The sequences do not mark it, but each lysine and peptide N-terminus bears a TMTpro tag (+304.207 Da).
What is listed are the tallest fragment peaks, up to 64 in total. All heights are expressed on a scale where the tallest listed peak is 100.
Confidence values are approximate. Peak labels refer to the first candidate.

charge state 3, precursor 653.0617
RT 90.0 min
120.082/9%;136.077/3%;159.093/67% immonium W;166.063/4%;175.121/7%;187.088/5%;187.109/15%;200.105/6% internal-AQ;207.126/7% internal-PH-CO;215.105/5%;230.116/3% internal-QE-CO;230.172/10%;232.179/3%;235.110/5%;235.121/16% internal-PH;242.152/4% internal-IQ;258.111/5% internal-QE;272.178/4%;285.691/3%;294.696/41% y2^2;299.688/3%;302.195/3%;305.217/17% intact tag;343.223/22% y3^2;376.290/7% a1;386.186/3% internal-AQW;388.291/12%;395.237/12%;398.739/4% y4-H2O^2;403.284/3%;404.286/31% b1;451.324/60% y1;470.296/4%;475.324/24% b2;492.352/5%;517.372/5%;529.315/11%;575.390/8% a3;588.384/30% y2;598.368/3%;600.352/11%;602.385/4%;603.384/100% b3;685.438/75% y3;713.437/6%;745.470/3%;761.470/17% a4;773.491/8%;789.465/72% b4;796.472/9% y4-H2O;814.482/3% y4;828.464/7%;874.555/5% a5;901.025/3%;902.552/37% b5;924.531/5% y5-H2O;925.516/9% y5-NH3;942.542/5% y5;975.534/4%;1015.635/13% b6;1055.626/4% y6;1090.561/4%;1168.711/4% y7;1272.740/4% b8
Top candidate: VAQWLIQEPHK, 99%
Mods: only the fixed ones | Molecular formula: C79[13C]14H147N19[15N]4O22 | Monoisotopic mass: 1956.1442 Da | Precursor error: +9.7 ppm | Share of listed intensity explained: 79% | Source protein: Adenosine kinase (Adk, P55264) | Residues: 88-98

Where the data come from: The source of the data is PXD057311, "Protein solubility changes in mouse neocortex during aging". The biological material was derived from Mus musculus. Conditions of this sample: run type: fraction series; material: neocortex; fraction: basic pH fraction 30. Peptides were generated by digestion with trypsin. The instrument in this experiment was Orbitrap Exploris 480; ions were fragmented by HCD.